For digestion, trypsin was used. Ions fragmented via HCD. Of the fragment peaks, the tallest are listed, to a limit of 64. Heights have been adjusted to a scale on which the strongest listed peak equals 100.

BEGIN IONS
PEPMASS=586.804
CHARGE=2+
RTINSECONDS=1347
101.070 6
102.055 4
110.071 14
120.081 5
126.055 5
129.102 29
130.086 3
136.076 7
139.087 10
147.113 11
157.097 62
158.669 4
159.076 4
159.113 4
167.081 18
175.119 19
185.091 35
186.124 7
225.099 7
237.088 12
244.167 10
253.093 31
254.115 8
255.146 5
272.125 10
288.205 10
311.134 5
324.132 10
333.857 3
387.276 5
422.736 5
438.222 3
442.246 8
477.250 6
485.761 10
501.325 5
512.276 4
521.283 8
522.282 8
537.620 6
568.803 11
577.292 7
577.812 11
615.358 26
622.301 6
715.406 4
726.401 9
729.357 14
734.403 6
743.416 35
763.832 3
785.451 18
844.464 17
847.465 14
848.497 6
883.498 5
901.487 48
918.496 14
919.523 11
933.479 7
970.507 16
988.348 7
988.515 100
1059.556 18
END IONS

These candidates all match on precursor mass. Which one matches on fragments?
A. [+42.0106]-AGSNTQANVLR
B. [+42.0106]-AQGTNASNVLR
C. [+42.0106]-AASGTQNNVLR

Answer C: [+42.0106]-AASGTQNNVLR.

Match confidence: 99%
Assignments:
101.070,immonium Q
157.097,a2+
159.076,int. AS
167.081,b2-H2O+
175.119,y1+
185.091,b2+
254.115,b3-H2O+
272.125,b3+
288.205,y2+
311.134,b4-H2O+
387.276,y3+
422.736,y7++
442.246,y8-H2O++
485.761,y9-H2O++
615.358,y5+
743.416,y6+
844.464,y7+
901.487,y8+
970.507,y9-H2O+
988.515,y9+
1059.556,y10+